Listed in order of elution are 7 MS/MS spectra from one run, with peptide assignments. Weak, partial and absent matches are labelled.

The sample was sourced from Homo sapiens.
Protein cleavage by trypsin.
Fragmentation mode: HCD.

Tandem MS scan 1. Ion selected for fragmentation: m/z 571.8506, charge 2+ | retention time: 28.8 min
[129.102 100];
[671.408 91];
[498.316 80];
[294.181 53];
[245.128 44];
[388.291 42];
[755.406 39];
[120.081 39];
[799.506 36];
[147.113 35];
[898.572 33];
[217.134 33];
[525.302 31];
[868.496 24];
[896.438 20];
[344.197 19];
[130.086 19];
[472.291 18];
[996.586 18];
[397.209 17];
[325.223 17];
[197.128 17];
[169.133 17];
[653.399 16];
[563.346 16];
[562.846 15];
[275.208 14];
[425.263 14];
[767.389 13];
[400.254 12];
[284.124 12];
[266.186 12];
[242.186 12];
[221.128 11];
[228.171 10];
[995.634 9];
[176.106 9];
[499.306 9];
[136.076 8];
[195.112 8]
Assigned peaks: Imm-F 120.081 | y1-18 129.102 | y1-17 130.086 | y1 147.113 | int(PV-28) 169.133 | int(PV) 197.128 | a2 217.134 | int(VK) 228.171 | int(LK) 242.186 | b2 245.128 | y2 275.208 | int(PAD) 284.124 | int(PVK) 325.223 | b3 344.197 | y3 388.291 | int(PADL) 397.209 | y7^2+ 400.254 | b4 472.291 | y9^2+ 498.316 | int(PADLK) 525.302 | precursor-18^2+ 562.846 | precursor-18^2+ isotope 563.346 | y6-18 653.399 | y6 671.408 | b7 755.406 | y7 799.506 | b8 868.496 | y8 898.572 | y9 995.634 | b9 996.586
Peptide call: FPVKPADLKK, near certain, 99%
PTMs: none | From protein: Cullin-4B (CUL4B, Q13620) | Precursor neutral mass: 1141.687 Da

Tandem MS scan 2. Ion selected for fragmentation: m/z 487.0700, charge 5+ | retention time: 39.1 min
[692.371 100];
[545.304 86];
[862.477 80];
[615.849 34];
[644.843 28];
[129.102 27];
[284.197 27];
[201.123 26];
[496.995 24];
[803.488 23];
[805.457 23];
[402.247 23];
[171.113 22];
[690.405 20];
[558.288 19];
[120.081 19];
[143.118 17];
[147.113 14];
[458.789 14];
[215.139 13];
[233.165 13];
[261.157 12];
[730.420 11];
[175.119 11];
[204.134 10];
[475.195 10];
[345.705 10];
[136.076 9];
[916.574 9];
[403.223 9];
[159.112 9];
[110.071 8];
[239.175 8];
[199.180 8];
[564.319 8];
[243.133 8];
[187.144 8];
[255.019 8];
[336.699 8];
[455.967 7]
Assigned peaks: Imm-H 110.071 | y1-18 129.102 | Imm-Y 136.076 | y1 147.113 | y2 261.157 | b6-18^2+ 336.699 | b6^2+ 345.705 | b7^2+ 402.247 | b8^2+ 458.789 | int(SHSY) 475.195 | y10^2+ 558.288 | b6 690.405 | b7 803.488 | b8 916.574
Peptide call: RPHLSVILVGENPASHSYVLNK with an M+1 precursor, likely, 75% or RPHLSVILVGEN(+0.98)PASHSYVLNK, long shot, 15%
The extra dalton could be deamidation or an isotope peak.
From protein: Bifunctional methylenetetrahydrofolate dehydrogenase/cyclohydrolase, mitochondrial (MTHFD2, P13995) | Precursor neutral mass: 2430.314 Da (M+1 peak)

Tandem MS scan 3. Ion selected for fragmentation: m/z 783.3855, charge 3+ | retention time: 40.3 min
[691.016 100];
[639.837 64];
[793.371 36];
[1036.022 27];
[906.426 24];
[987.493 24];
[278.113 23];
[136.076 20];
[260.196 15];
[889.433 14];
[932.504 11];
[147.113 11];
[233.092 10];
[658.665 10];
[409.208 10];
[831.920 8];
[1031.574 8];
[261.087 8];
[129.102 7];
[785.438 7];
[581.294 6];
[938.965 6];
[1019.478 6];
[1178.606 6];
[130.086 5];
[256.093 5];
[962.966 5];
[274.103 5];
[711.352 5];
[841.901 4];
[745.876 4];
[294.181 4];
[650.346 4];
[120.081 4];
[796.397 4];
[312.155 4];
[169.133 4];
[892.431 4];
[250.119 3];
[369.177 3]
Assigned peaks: Imm-F 120.081 | y1-18 129.102 | y1-17 130.086 | Imm-Y 136.076 | y1 147.113 | a2 250.119 | y2 260.196 | b2-17 261.087 | b2 278.113 | int(PPV) 294.181 | int(PVD) 312.155 | int(PPVD) 409.208 | int(PPVDAT) 581.294 | y10^2+ 639.837 | y5 650.346 | y17^3+ 658.665 | y18^3+ 691.016 | y12^2+ 745.876 | y13^2+ 796.397 | y14^2+ 831.920 | y15^2+ 889.433 | y16^2+ 938.965 | y17^2+ 987.493 | y18^2+ 1036.022
Peptide call: YNPPVDATPDTRELEFNEIK, near certain, 99%
PTMs: none | From protein: DDB1- and CUL4-associated factor 11 (DCAF11, Q8TEB1) | Precursor neutral mass: 2347.135 Da

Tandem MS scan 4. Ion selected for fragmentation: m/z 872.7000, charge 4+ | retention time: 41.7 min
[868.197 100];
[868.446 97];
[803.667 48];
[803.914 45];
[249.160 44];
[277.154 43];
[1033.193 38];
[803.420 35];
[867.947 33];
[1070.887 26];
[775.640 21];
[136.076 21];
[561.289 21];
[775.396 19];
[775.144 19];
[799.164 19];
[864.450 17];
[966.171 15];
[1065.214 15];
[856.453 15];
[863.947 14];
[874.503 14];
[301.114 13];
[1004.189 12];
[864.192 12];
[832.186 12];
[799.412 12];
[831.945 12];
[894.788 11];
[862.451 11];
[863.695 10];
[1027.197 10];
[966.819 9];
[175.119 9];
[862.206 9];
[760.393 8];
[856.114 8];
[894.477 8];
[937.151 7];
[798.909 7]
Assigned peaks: Imm-Y 136.076 | y1 175.119 | a2 249.160 | b2 277.154 | y14^3+ 561.289 | y27^4+ 803.667 | y27^4+ isotope 803.914 | y21^3+ 856.114 | y21^3+ isotope 856.453 | precursor-18^4+ 868.197 | precursor-17^4+ 868.446 | y23^3+ 937.151 | y24^3+ 966.171
Peptide call: YLISN(+0.98)SKDQTIKLWDIRRFSSREGMEASR, long shot, 30% or YLISNSKDQ(+0.98)TIKLWDIRRFSSREGMEASR, long shot, 15% or YLISNSKDQTIKLWDIRRFSSREGMEASR with an M+1 precursor, long shot, 15%
Precursor neutral mass: 3486.771 Da

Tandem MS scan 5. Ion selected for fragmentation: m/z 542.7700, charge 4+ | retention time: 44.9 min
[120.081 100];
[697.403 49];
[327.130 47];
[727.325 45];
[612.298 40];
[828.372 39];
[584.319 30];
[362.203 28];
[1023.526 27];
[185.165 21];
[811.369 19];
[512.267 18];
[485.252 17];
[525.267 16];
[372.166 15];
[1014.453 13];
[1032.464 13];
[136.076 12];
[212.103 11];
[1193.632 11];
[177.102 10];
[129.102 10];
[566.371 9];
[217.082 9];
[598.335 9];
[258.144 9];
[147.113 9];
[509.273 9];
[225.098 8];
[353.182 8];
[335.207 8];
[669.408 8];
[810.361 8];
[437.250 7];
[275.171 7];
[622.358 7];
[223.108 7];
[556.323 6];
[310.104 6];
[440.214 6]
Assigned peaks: Imm-F 120.081 | y1-18 129.102 | Imm-Y 136.076 | y1 147.113 | a2 185.165 | int(PN) 212.103 | int(TD) 217.082 | int(SH) 225.098 | y2-17 258.144 | y2 275.171 | int(PND) 327.130 | y3 362.203 | int(SHF) 372.166 | b4 437.250 | int(LPND) 440.214 | int(ISHF) 485.252 | b9^2+ 512.267 | y4 525.267 | a5 556.323 | b5 584.319 | y5 612.298 | a6 669.408 | b6 697.403 | y6 727.325 | y7-18 810.361 | y7 828.372 | y9-18 1014.453 | b9 1023.526 | y9 1032.464 | b11 1193.632
Peptide call: VISHFLPNDLGFTDSYSQK, near certain, 99%
PTMs: none | From protein: DDB1- and CUL4-associated factor 11 (DCAF11, Q8TEB1) | Precursor neutral mass: 2167.051 Da

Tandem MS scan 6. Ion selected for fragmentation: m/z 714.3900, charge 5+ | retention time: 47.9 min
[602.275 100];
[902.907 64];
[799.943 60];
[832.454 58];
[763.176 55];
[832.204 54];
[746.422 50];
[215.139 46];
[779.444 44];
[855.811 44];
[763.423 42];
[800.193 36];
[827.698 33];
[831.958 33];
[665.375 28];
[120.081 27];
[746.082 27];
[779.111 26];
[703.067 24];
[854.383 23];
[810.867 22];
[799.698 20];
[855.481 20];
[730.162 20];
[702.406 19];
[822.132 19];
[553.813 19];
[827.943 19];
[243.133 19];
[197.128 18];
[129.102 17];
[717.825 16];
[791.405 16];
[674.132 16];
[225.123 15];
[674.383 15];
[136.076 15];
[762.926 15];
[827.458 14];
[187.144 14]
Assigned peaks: Imm-F 120.081 | a2 215.139 | b2-18 225.123 | b2 243.133 | y18^3+ 665.375 | y19^3+ 703.067 | y20^3+ 746.082 | y20^3+ isotope 746.422 | y21^3+ 779.111 | y21^3+ isotope 779.444 | y23^3+ 855.481 | y23^3+ isotope 855.811
Peptide call: ELEFNEIKTQVELATGQLGLRRAAQKHSFPR with an M+1 precursor, toss-up, 55%
Precursor neutral mass: 3566.914 Da (M+1 peak)

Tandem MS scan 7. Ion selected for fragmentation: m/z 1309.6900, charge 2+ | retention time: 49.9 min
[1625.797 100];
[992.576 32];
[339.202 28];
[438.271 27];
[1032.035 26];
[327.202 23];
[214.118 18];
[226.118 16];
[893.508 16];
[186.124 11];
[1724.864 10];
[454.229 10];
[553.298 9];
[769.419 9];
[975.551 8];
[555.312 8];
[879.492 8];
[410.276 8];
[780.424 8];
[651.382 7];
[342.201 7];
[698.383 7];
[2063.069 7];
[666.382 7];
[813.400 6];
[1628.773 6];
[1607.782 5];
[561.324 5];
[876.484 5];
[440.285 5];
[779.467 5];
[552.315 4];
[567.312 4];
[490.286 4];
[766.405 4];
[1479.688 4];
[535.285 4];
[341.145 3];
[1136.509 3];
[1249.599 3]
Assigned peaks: a2 186.124 | b2 214.118 | int(PQ) 226.118 | b3 327.202 | int(PQL) 339.202 | int(DPQ) 341.145 | int(LLD) 342.201 | int(PQLV) 438.271 | b4 440.285 | int(LDPQ) 454.229 | y4 490.286 | b5 555.312 | y5 561.324 | y6 698.383 | y7 769.419 | b7 780.424 | y17^2+ 813.400 | b8-17 876.484 | b8 893.508 | b9-17 975.551 | b9 992.576 | y21^2+ 1032.035 | y17-18 1607.782 | y17 1625.797 | y18 1724.864 | y21 2063.069
Peptide call: NVLLDPQLVPGGGASEMAVAHALTEK with an M+1 precursor, very likely, 90%
PTMs: none | From protein: T-complex protein 1 subunit gamma (CCT3, P49368) | Precursor neutral mass: 2617.365 Da (M+1 peak)